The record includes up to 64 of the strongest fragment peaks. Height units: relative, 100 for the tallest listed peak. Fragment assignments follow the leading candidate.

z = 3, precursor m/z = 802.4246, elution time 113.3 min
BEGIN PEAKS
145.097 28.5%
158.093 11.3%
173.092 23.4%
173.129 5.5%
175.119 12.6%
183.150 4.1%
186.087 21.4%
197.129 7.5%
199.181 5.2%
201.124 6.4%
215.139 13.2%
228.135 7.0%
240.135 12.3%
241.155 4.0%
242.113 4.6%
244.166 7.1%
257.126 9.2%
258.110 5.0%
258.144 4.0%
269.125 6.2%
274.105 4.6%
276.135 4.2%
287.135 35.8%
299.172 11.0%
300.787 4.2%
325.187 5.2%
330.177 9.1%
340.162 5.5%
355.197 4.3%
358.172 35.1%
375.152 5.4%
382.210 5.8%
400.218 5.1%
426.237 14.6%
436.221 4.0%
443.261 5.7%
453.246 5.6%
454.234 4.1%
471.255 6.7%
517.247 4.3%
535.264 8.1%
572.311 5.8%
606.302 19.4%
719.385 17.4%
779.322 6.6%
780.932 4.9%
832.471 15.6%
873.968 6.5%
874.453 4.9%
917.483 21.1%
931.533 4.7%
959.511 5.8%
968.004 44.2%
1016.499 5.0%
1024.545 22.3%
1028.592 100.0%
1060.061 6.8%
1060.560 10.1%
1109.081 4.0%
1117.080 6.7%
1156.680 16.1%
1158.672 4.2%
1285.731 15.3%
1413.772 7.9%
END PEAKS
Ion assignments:
* 145.097 = a2
* 158.093 = y1-NH3
* 173.092 = b2
* 175.119 = y1
* 186.087 = int AN
* 197.129 = int PV
* 215.139 = int LT
* 240.135 = int EK-H2O
* 257.126 = int ANA
* 258.110 = int QE
* 258.144 = int EK
* 269.125 = b3-H2O
* 274.105 = int SAD
* 276.135 = int FQ
* 287.135 = b3
* 299.172 = int NAL
* 330.177 = a4
* 340.162 = b4-H2O
* 355.197 = int EKP
* 358.172 = b4
* 375.152 = int TSAD
* 400.218 = int NALT
* 443.261 = a5
* 453.246 = b5-H2O
* 454.234 = b5-NH3
* 471.255 = b5
* 535.264 = y4
* 606.302 = y5
* 719.385 = y6
* 780.932 = y13++
* 832.471 = y7
* 873.968 = y15++
* 917.483 = y16++
* 931.533 = y8
* 968.004 = y17++
* 1024.545 = y18++
* 1028.592 = y9
* 1060.061 = y19++
* 1060.560 = y19++ isotope
* 1117.080 = y20++
* 1156.680 = y10
* 1285.731 = y11
Candidate: TANALTSADFQEKPVIIASC(cam)LR (confident, 99%)
Modifications: carbamidomethylation on C20
Theoretical neutral mass: 2404.2420 Da
Error: +4.1 ppm
Bond coverage: 16 of 21
Observed mass: 2404.252 Da

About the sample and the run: Sample species: Rattus norvegicus. The study asks how long-term dietary disulfiram changes the liver proteome in relation to its anti-obesity effects. Male Sprague-Dawley rats were fed standard diet alone or supplemented with a low or high dose of disulfiram for 12 weeks (8 per group). Livers were analysed by label-free proteomics. The sample: strain: Sprague-Dawley; material: liver; treatment: disulfiram; dose: 100 mg/kg body weight; medium: standard diet; time: 12 weeks. Digestion protease: trypsin. Fragment spectra were generated by HCD and measured on Q Exactive.